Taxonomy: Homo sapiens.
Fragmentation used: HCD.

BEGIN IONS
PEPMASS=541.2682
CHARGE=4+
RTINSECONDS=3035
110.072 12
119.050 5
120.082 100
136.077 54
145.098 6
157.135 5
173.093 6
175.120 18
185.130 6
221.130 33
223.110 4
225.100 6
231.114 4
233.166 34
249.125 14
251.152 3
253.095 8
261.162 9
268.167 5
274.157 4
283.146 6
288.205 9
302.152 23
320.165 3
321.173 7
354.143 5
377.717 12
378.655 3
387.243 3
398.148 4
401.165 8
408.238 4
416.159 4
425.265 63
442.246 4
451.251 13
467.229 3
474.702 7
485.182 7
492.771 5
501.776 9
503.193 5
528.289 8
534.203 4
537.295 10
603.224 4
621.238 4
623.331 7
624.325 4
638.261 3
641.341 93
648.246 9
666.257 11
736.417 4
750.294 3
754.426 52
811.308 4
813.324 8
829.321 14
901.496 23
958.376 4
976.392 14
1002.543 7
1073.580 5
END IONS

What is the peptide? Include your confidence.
{"YDHSYYFIATFITDHIR": 0.99}

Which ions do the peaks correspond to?
imm. H	110.07
imm. F	120.08
imm. Y	136.08
internal-AT-CO	145.10
internal-IA-CO	157.14
internal-AT	173.09
y1	175.12
internal-IA	185.13
internal-TF-CO	221.13
internal-HS	225.10
internal-TF-H2O	231.11
internal-FI-CO	233.17
internal-TF	249.13
internal-HI	251.15
internal-DH	253.10
internal-FI	261.16
y2	288.21
internal-ATF-H2O	302.15
internal-ATF	320.17
y5++	321.17
internal-TDH	354.14
y6++	377.72
b3-H2O	398.15
y3-NH3	408.24
b3	416.16
y3	425.27
y7-H2O++	442.25
y7++	451.25
internal-ITDH	467.23
b4-H2O	485.18
y8-H2O++	492.77
y8++	501.78
b4	503.19
y9-H2O++	528.29
y9++	537.30
y5-H2O	623.33
a5	638.26
y5	641.34
b5-H2O	648.25
b5	666.26
y6-H2O	736.42
y6	754.43
b6-H2O	811.31
b6	829.32
y7	901.50
b7-H2O	958.38
b7	976.39
y8	1002.54
y9	1073.58

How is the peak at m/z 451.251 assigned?
The m/z 451.251 peak is y7++, meaning the last 7 residues (FITDHIR), charge 2+.

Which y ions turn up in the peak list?
y1, y2, y3, y5, y6, y7, y8 and y9.

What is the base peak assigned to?
The annotation at m/z 120.082 is imm. F, which stands for the immonium ion of phenylalanine.